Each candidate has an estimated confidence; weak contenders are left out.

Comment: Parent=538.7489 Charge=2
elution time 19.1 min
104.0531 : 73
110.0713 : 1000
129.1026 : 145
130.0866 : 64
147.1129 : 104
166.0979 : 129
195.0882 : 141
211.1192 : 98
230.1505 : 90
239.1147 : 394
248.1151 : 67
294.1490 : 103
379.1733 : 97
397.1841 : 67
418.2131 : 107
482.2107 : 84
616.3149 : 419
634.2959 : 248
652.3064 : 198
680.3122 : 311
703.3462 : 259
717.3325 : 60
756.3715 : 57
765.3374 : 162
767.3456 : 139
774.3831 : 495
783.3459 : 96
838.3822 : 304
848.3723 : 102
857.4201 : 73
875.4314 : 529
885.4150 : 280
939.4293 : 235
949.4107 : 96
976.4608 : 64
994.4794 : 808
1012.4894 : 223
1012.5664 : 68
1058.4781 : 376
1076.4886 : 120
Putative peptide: HTASPTGMM[Oxidation]K (0.99)
Modified residues: oxidation on M9
Theoretical neutral mass: 1075.4791 Da
Precursor error: +3.9 ppm
Matched intensity: 70%
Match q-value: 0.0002
Taxon: Homo sapiens
Measured neutral mass: 1075.483 Da
Order not fixed by the main ion series: P5-T6
Peak annotations:
104.0531 imm(M)
110.0713 imm(H)
129.1026 y(1)-H2O
130.0866 y(1)-NH3
147.1129 y(1)
211.1192 a(2)
230.1505 y(2)-CH4SO
239.1147 b(2)
294.1490 y(2)
379.1733 b(4)-H2O
397.1841 b(4)
418.2131 y(4)-CH4SO
482.2107 y(4)
616.3149 y(6)-CH4SO
634.2959 b(7)-H2O
652.3064 b(7)
680.3122 y(6)
703.3462 y(7)-CH4SO
765.3374 b(8)-H2O
767.3456 y(7)
774.3831 y(8)-CH4SO
783.3459 b(8)
838.3822 y(8)
875.4314 y(9)-CH4SO
939.4293 y(9)
1076.4886 precursor

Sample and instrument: The sample was sourced from Homo sapiens. No protease was added before measurement. The spectra were recorded on Orbitrap Fusion.